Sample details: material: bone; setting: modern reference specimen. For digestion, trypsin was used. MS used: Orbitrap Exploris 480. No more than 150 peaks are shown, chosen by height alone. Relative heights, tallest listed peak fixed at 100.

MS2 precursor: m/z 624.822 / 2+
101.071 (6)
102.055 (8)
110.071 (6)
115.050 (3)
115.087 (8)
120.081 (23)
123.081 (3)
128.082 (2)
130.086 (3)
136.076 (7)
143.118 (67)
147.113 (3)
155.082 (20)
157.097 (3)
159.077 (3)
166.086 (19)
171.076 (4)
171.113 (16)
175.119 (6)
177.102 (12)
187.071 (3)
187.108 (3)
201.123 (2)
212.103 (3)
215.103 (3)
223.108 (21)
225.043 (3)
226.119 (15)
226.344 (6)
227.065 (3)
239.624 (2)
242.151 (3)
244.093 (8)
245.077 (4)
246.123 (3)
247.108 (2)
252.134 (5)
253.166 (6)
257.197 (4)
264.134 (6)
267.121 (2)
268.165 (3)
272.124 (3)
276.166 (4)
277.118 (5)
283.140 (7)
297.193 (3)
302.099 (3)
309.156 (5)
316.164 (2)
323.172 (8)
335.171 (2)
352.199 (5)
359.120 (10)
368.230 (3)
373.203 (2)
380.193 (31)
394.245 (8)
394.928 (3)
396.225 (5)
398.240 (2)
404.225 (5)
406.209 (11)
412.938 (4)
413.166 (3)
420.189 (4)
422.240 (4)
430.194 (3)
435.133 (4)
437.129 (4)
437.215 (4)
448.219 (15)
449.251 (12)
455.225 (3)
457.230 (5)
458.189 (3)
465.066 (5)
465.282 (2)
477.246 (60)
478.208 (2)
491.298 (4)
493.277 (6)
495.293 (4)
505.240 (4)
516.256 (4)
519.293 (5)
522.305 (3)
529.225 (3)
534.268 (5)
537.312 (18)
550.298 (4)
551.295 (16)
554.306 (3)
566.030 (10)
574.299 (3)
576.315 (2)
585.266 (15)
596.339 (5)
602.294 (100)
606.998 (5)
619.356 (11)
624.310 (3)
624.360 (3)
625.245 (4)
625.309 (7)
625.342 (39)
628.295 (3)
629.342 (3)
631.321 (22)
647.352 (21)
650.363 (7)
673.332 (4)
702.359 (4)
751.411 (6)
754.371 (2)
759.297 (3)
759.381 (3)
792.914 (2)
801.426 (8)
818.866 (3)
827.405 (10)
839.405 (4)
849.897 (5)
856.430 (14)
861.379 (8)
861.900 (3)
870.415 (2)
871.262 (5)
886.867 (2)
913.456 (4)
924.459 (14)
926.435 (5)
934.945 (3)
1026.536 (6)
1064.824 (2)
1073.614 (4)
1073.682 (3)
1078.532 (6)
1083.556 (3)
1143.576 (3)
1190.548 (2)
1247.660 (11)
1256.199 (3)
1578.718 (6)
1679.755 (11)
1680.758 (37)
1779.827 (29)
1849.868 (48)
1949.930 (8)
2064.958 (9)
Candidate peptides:
  GLPGPPGAPGPQGF 99%
Calculated monoisotopic mass: 1247.6299 Da | Intensity explained: 44% | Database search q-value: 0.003 | Neutral mass: 1247.629 Da | Residues the ladder does not order: G1-L2, P11-Q12
Assignments: 101.07: immonium Q; 120.08: immonium F; 143.12: a_2; 166.09: y_1; 171.11: b_2; 223.11: y_2; 226.12: internal PGA; 252.13: internal PGP; 268.17: b_3; 283.14: internal GPQ; 309.16: internal GPPG; 323.17: internal PPGA; 380.19: internal PGPQ; 394.25: a_5; 404.23: b_5-H2O; 406.21: internal PGPPG; 422.24: b_5; 437.22: internal PGPQG; 448.22: y_4; 477.25: internal PGPPGA; 491.30: a_6; 505.24: y_5; 519.29: b_6; 576.32: b_7; 585.27: y_6-NH3; 602.29: y_6; 619.36: a_8; 629.34: b_8-H2O; 647.35: b_8; 673.33: y_7; 801.43: b_10; 827.41: y_9; 924.46: y_10; 1026.54: b_12; 1078.53: y_12; 1083.56: b_13